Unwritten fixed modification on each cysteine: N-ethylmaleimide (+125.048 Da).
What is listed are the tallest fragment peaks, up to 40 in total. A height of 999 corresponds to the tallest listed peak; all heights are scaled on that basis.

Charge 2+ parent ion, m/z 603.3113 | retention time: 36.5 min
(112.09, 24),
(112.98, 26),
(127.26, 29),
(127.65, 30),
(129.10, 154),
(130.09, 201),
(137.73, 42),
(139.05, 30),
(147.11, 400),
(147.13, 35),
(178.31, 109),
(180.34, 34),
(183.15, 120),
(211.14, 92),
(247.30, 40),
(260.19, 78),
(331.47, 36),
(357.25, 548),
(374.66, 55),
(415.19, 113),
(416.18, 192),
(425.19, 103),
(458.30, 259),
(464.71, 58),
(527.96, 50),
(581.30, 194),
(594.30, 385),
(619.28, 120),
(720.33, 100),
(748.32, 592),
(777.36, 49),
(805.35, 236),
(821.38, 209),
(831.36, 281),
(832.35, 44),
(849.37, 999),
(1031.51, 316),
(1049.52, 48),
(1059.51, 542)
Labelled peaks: 112.09 R-17 immonium, 129.10 y1-18, 130.09 y1-17, 147.11 y1, 183.15 int PL-28, 211.14 int PL, 260.19 y2, 357.25 y3, 374.66 b6^2, 415.19 b3, 416.18 b7-18^2, 425.19 b7^2, 458.30 y4, 464.71 b8-18^2, 594.30 precursor-18^2, 619.28 b5, 720.33 a6, 748.32 b6, 821.38 a7, 831.36 b7-18, 832.35 b7-17, 849.37 b7, 1031.51 y9-18, 1049.52 y9, 1059.51 b9
Matches:
#1 REEGFETPLK (0.99)
Mods: none; Chemical formula: C53H84N14O18; Monoisotopic mass: 1204.6088 Da; Precursor mass error: -0.6 ppm; Matched intensity: 87%; Cleavages seen: 7 of 9; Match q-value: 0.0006; Observed mass: 1204.608 Da; Stretches of unproven order: G4-F5

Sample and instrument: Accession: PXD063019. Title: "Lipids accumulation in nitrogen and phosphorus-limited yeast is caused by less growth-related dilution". Organisms in this study: Yarrowia lipolytica and Rhodotorula toruloides. Conditions of this sample: strain: IFO0880; material: cells; method: label-free data-dependent acquisition, Orbitrap Fusion Lumos. Protease used: trypsin. Peptide fragmentation: HCD.